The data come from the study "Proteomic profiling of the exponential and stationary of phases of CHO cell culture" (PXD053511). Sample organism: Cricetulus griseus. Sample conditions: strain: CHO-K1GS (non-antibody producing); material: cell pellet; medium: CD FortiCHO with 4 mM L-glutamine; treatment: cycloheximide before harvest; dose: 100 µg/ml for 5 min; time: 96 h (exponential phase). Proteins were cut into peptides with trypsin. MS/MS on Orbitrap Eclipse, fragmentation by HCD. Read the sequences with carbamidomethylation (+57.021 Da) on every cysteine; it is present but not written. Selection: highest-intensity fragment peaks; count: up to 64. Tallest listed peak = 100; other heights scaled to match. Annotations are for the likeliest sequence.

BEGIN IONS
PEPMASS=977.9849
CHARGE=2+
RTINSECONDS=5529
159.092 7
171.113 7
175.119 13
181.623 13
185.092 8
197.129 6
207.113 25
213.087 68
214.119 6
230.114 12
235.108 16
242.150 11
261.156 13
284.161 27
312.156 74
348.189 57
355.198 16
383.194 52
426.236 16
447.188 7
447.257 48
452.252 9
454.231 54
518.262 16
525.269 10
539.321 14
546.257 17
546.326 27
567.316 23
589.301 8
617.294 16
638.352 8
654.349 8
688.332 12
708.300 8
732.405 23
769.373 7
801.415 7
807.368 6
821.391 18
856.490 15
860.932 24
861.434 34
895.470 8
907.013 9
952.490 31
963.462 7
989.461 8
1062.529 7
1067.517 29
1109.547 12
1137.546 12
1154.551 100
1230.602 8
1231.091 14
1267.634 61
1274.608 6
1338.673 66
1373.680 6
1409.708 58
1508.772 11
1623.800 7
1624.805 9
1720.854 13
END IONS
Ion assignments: [(261.16, "y2"), (348.19, "y3"), (447.26, "y4"), (546.33, "y5"), (732.41, "y6"), (895.47, "y7"), (952.49, "y8"), (1067.52, "y9"), (1154.55, "y10"), (1267.63, "y11"), (1338.67, "y12"), (1409.71, "y13"), (1508.77, "y14"), (1623.80, "y15"), (1720.85, "y16"), (860.93, "y16^2"), (235.11, "b2"), (447.19, "b4"), (546.26, "b5"), (617.29, "b6"), (688.33, "b7"), (801.42, "b8"), (207.11, "a2"), (518.26, "a5"), (589.30, "a6"), (171.11, "int VA"), (185.09, "int PD-CO"), (213.09, "int PD"), (242.15, "int VAA"), (312.16, "int PDV"), (383.19, "int PDVA"), (454.23, "int PDVAA"), (567.32, "int PDVAAL"), (159.09, "immonium W"), (861.43, "y16^2 M+1"), (1624.81, "y15 M+1")]
Putative peptide: AYPDVAALSDGYWVVSNK
Posterior probability: 0.99
Explained intensity: 78%; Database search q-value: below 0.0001; Observed mass: 1953.955 Da